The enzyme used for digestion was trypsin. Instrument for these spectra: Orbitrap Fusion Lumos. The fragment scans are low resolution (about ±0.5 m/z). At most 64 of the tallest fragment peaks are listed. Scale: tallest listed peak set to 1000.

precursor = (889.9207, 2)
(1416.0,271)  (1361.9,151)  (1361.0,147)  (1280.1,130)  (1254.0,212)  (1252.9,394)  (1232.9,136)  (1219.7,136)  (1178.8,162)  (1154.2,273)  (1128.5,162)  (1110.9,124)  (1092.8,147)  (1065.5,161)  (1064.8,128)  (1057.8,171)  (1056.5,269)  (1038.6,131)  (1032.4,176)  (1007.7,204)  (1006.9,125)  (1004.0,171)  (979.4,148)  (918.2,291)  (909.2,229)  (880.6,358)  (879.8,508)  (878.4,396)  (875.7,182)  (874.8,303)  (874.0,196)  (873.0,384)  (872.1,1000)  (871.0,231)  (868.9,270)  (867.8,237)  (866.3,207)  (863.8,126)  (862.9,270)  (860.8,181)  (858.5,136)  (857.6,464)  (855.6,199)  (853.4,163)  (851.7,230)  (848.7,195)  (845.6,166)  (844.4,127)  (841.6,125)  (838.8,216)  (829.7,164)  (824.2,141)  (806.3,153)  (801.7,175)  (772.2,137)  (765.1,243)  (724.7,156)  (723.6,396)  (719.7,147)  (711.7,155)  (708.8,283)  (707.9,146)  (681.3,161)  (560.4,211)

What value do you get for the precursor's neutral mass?
Taking the proton mass 1.00728 off the m/z and then multiplying by 2 gives 1777.827 Da.

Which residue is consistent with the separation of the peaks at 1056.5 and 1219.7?
The step is 163.2; tyrosine (Y) has residue mass 163.1 and matches it.

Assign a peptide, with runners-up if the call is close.
1. DLENENGGAGVYSANLR (prob. 99%)

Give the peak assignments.
y8 (879.8) | y6 (723.6) | b11 (1056.5) | y5 (560.4) | y10 (1007.7) | y12 (1178.8) | y6 M+1 (724.7) | y14++ (711.7) | b12 (1219.7) | b11-H2O (1038.6) | y11 (1064.8)

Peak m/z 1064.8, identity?
m/z 1064.8 corresponds to y11, i.e. the last 11 residues (GGAGVYSANLR), charge 1+.